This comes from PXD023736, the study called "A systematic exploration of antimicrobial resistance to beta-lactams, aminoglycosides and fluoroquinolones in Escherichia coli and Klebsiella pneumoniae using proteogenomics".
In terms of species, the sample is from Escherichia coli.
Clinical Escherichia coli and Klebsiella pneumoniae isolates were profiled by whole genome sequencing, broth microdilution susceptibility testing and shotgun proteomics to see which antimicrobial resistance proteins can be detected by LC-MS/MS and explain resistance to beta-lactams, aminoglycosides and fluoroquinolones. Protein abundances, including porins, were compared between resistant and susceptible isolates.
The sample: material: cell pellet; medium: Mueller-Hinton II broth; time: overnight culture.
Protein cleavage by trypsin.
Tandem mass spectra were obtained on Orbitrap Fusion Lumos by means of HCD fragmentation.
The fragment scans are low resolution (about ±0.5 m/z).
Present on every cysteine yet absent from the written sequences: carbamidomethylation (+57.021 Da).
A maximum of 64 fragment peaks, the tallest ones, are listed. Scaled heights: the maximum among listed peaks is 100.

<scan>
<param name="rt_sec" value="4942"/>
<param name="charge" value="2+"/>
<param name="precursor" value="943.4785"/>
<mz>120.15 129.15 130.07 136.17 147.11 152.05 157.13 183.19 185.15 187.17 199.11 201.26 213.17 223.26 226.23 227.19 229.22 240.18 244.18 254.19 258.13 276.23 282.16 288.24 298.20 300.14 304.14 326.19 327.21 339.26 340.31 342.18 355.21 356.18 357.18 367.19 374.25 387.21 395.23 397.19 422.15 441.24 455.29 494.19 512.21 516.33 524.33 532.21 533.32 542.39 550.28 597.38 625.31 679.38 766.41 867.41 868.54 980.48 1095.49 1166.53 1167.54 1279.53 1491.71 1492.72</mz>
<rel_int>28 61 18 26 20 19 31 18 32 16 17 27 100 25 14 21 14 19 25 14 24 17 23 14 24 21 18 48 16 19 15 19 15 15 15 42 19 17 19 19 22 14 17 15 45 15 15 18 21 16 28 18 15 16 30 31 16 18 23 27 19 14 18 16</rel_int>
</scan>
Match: (pyro)-QVAIPDIADLTSEQFQK (near certain, 99%)
Modified residues: cyclisation to pyroglutamate on the N-terminus
Elemental formula: C84H132N20O29
Share of listed intensity explained: 39%
Bonds covered: 12 of 16
Neutral mass: 1884.942 Da
Peak identities: 129.15 -> y1-H2O, 367.19 -> a4, 867.41 -> y7, 766.41 -> y6, 120.15 -> imm. F, 550.28 -> y4, 1166.53 -> y10, 258.13 -> y2-NH3, 282.16 -> b3, 1095.49 -> y9, 422.15 -> y3, 533.32 -> y4-NH3, 147.11 -> y1, 1167.54 -> y10 isotope, 395.23 -> b4, 532.21 -> y4-H2O, 980.48 -> y8, 183.19 -> a2, 1491.71 -> y13, 679.38 -> y5, 868.54 -> y7 isotope, 1492.72 -> y13 isotope, 254.19 -> a3, 1279.53 -> y11